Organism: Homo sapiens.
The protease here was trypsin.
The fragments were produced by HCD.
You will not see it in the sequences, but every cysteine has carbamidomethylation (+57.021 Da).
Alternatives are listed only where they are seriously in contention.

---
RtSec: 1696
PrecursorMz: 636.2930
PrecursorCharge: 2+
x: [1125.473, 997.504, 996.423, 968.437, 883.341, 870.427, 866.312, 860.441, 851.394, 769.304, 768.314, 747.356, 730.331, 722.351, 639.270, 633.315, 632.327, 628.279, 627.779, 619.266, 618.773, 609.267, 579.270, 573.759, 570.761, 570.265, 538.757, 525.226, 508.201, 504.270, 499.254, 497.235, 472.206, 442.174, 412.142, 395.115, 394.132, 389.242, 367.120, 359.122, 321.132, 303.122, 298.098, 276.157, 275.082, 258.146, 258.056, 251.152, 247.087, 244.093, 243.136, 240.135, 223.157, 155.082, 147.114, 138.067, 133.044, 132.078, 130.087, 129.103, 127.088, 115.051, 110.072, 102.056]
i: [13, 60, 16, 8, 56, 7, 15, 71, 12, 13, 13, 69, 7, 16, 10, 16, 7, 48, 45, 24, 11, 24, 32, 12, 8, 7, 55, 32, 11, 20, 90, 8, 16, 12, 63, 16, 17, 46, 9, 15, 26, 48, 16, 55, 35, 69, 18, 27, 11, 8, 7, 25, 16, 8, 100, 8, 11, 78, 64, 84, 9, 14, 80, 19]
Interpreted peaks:
  102.056 Imm-E
  110.072 Imm-H
  129.103 y1-H2O
  130.087 y1-NH3
  133.044 Imm-C(cam)
  147.114 y1
  223.157 internal HL-CO
  243.136 internal IE
  244.093 internal NE
  247.087 a2
  251.152 internal HL
  258.056 b2-NH3
  258.146 y2-H2O
  275.082 b2
  276.157 y2
  298.098 internal CH
  359.122 internal NEN[Deamidated]
  389.242 y3
  394.132 b3-H2O
  395.115 b3-NH3
  412.142 b3
  442.174 b7++
  472.206 internal LNEN[Deamidated]
  497.235 a4
  499.254 y8++
  504.270 y4
  508.201 b4-NH3
  525.226 b4
  570.265 y9-H2O++
  570.761 y9-NH3++
  579.270 y9++
  627.779 precursor-NH3++
  628.279 precursor-NH3++ isotope
  633.315 y5
  639.270 b5
  730.331 y6-NH3
  747.356 y6
  768.314 b6
  860.441 y7
  866.312 b7-NH3
  883.341 b7
  968.437 a8
  996.423 b8
  997.504 y8
  1125.473 b9
Match: NCHLNEN[Deamidated]IEK
Confidence: high, 99%
Chemical formula: C51H82N16O20S; Error: +8.1 ppm; Share of listed intensity explained: 78%; Measured neutral mass: 1270.571 Da